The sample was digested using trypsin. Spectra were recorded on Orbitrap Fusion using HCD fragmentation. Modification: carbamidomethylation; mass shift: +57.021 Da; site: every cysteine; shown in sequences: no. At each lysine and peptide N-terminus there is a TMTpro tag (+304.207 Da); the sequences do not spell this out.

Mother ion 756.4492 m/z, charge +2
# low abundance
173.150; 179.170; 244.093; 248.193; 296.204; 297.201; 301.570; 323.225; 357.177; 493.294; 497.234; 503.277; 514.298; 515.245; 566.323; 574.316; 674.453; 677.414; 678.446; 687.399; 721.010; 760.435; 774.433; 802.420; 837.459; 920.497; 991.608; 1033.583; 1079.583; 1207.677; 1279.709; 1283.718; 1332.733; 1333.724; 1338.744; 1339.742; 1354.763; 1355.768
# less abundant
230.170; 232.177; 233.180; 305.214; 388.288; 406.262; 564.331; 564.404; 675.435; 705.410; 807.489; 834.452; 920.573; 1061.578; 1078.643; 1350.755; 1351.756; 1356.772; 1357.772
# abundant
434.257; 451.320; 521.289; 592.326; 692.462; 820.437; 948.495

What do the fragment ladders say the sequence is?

With a charge of 2+, the precursor at m/z 756.4492 amounts to 1510.884 Da as a neutral molecule.

Reading the y ions from the C-terminus, with water plus a proton (19.018) as the start:
y1 451.320: +432.302 = K(+304.21)
y2 564.404: +113.084 = L/I
y3 678.446: +114.042 = N
y4 807.489: +129.043 = E
y5 920.573: +113.084 = L/I
y6 991.608: +71.035 = A
y7 1078.643: +87.035 = S
From: last y ion; to: whole peptide (MH+); difference: 433.25 = E with the terminal +304.21

The b ions, taken from the N-terminus, build up from a proton (1.007):
b1 434.257: +433.250 = E with the terminal +304.21
b2 521.289: +87.032 = S
b3 592.326: +71.037 = A
b4 705.410: +113.084 = L/I
b5 834.452: +129.042 = E
b6 948.495: +114.043 = N
b7 1061.578: +113.083 = L/I
Step from the last b ion to MH+ less water: 432.30 = K(+304.21)

Record: peptide ESALENLK, matched; mass 1510.885 Da, calculated. The mass differences alone cannot distinguish L from I.

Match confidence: near certain
Fragment ions:
int. EN	244.093
whole tag	305.214
int. LEN	357.177
a1	406.262
b1	434.257
y1	451.320
a2	493.294
b2-H2O	503.277
b2	521.289
a3	564.331
y2	564.404
b3-H2O	574.316
b3	592.326
a4	677.414
y3	678.446
b4-H2O	687.399
b4	705.410
y4	807.489
b5	834.452
a6	920.497
y5	920.573
b6	948.495
y6	991.608
a7	1033.583
b7	1061.578
y7	1078.643